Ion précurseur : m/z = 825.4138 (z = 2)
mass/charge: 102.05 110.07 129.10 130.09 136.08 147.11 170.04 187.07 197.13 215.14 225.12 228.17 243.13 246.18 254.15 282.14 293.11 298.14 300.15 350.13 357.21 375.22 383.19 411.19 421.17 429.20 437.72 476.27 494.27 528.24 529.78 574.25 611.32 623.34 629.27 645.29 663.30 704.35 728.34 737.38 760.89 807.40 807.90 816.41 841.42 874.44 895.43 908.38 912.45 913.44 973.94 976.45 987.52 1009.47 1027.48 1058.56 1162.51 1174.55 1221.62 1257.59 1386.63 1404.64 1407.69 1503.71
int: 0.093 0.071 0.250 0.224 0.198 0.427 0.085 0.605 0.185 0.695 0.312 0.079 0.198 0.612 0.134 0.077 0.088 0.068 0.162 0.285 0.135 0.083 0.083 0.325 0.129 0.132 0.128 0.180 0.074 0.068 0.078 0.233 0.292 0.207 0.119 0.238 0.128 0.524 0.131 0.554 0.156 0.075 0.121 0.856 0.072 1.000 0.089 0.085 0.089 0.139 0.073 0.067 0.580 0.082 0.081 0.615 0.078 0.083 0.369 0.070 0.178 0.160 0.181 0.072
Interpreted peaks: {"y7": 874.44, "parent-H2O^2": 816.41, "a2": 215.14, "y9": 1058.56, "y2": 246.18, "GE internal": 187.07, "y8": 987.52, "y6": 737.38, "y12^2": 704.35, "y1": 147.11, "y10": 1221.62, "b4-H2O": 411.19, "b2-H2O": 225.12, "y10^2": 611.32, "GEY internal": 350.13, "y1-H2O": 129.10, "b6-H2O": 645.29, "b5-H2O": 574.25, "y1-NH3": 130.09, "y5": 623.34, "imm(Y)": 136.08, "b2": 243.13, "y12": 1407.69, "y4": 476.27, "b12-H2O": 1386.63, "b3": 300.15, "b12": 1404.64, "y13^2": 760.89, "b8": 913.44, "y3-H2O": 357.21, "b4": 429.20, "GEYA internal": 421.17, "y7^2": 437.72, "b6": 663.30, "a1": 102.05, "b8-H2O": 895.43, "EY internal": 293.11, "y3": 375.22, "b10": 1174.55, "b9-H2O": 1009.47, "b9": 1027.48, "y2-H2O": 228.17, "y9^2": 529.78, "b3-H2O": 282.14, "y8^2": 494.27, "b13": 1503.71, "imm(H)": 110.07, "b11-H2O": 1257.59}
Proposed sequence: ELGEYALHNFTEVK [0.99]
PTMs: none | Molecular formula: C75H112N18O24 | Calculated monoisotopic mass: 1648.8097 Da | Measured neutral mass: 1648.813 Da | Order not fixed by the main ion series: none

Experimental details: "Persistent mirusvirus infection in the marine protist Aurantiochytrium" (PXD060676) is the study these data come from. The study asks whether two mirusvirus-like genomic elements in the marine protist Aurantiochytrium limacinum, an episome (AurliV-1) and a chromosomal integrant (AurliV-2), are expressed and produce virions. Proteomes of cells grown in standard medium and under starvation were compared by label-free DDA and DIA LC-MS/MS to detect and quantify viral proteins. The sample: organism: Aurantiochytrium limacinum; strain: ATCC MYA-1381. The proteins underwent trypsin digestion. Precursors were fragmented using HCD; instrument: Orbitrap Fusion Lumos.